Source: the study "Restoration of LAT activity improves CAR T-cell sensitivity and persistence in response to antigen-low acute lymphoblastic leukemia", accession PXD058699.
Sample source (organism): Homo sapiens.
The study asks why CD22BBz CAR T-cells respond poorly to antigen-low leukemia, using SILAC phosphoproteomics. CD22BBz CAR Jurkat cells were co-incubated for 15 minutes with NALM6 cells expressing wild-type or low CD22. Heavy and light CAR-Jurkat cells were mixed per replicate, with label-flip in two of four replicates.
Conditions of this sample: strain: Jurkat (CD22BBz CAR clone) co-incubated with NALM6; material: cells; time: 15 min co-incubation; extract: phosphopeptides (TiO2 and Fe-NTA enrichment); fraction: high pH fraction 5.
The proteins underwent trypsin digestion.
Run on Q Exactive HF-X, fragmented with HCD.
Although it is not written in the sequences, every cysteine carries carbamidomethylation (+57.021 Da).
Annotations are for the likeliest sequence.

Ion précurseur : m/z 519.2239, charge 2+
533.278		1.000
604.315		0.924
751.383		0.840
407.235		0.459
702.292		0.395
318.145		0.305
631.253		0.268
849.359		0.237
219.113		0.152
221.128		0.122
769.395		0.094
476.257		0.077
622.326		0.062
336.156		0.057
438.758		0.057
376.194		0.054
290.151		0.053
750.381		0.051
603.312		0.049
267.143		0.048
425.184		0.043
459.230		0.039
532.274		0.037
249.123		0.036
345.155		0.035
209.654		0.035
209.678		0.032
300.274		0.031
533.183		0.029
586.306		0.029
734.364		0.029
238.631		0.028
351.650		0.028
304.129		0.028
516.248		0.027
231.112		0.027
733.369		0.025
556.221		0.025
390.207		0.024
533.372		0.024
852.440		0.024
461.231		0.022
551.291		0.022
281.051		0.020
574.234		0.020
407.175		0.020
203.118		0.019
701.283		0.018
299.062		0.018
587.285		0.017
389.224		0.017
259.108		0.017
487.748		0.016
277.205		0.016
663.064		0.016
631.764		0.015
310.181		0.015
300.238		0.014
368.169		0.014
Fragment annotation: 310.18 [y2] | 407.24 [y3] | 574.23 [y4] | 631.25 [y5] | 702.29 [y6] | 351.65 [y6(2+)] | 849.36 [y7] | 425.18 [y7(2+)] | 336.16 [b3] | 389.22 [y3-18] | 390.21 [y3-17] | 476.26 [y4-98] | 556.22 [y4-18] | 238.63 [y4-98(2+)] | 533.28 [y5-98] | 267.14 [y5-98(2+)] | 604.32 [y6-98] | 751.38 [y7-98] | 376.19 [y7-98(2+)] | 852.44 [y8-98] | 318.15 [b3-18] | 219.11 [internal FA] | 221.13 [internal TF-28] | 231.11 [internal TF-18] | 249.12 [internal TF]
Plausible peptides:
1) STFAGS[+79.9663]PER[+6.0201] | confident
Modifications: phosphorylation on S6 and a heavy SILAC label on R9; Formula: C34[13C]6H63N12O18P; Monoisotopic mass: 1036.4322 Da; Precursor error: +1.0 ppm; Matched intensity: 84%; Bond coverage: 6 of 8; From protein: CWF19-like protein 2 (CWF19L2, Q2TBE0); Neutral mass: 1036.433 Da